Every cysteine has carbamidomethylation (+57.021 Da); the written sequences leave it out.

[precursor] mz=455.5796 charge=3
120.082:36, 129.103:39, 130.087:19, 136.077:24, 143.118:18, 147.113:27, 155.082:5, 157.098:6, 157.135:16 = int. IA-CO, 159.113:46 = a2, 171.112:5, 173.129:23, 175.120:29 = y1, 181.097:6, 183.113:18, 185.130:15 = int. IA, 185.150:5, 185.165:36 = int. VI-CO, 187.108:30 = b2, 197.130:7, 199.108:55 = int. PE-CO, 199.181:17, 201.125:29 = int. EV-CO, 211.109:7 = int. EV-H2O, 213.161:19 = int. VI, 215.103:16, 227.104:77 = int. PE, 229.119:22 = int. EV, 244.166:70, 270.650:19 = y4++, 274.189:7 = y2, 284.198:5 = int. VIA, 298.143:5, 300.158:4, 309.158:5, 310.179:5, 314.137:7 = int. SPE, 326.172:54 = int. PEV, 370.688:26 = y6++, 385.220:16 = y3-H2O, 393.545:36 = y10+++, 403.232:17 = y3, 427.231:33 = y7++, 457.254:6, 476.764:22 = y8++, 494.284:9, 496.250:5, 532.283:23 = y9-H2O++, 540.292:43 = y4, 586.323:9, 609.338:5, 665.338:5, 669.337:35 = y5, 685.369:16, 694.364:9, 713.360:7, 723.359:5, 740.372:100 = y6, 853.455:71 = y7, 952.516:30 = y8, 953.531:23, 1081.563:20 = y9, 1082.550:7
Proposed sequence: VSPEVIAEHT(fo)VR
How sure: 0.90
PTMs: formylation on T10
Molecular formula: C59H97N17O20
Theoretical neutral mass: 1363.7096 Da
Mass error: +5.4 ppm
Cleavages seen: 10 of 11
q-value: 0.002
Order not shown by the fragments: V1-S2

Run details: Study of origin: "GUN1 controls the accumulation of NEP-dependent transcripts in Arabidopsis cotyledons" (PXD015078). The sample material stems from Arabidopsis thaliana. Experimental condition: strain: Col-0; genotype: wild type; material: seedlings (cotyledons); treatment: lincomycin; time: 6 days after sowing; extract: soluble protein fraction. Proteolysis: trypsin. What were the spectra measured on? Q Exactive.